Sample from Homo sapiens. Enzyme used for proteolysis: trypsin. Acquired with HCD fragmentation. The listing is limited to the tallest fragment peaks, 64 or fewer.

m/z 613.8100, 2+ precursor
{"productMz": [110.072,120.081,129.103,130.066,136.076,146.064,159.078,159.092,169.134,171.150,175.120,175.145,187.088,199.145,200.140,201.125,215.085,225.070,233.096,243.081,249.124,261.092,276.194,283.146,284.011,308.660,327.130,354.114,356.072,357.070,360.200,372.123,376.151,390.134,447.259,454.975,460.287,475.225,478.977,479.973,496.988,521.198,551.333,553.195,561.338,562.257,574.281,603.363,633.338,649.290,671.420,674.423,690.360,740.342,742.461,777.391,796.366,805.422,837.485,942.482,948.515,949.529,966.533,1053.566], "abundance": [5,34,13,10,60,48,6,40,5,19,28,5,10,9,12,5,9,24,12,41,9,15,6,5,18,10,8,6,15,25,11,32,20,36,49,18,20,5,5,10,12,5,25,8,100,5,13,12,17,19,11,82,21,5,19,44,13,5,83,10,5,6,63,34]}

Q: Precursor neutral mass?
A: The neutral mass is 1225.605 Da, from (m/z − 1.00728) × 2.

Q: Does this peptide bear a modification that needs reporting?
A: Yes, list acetylation on the N-terminus.

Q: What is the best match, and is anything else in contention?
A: [Acetyl]-MSEYITTALR, probability 0.99

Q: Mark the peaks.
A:
136.076,imm. Y
146.064,a1
175.120,y1
233.096,a2
243.081,b2-H2O
261.092,b2
372.123,b3-H2O
390.134,b3
460.287,y4
553.195,b4
561.338,y5
674.423,y6
837.485,y7
948.515,y8-H2O
966.533,y8
1053.566,y9

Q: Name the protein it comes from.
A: RUN domain-containing protein 3A (RUNDC3A, Q59EK9), residues 138 to 147.

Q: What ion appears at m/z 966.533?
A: m/z 966.533 is identified as y8, representing the last 8 residues (EYITTALR), charge 1+.

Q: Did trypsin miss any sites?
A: None.

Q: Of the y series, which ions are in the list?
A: y1, y4, y5, y6, y7, y8 and y9.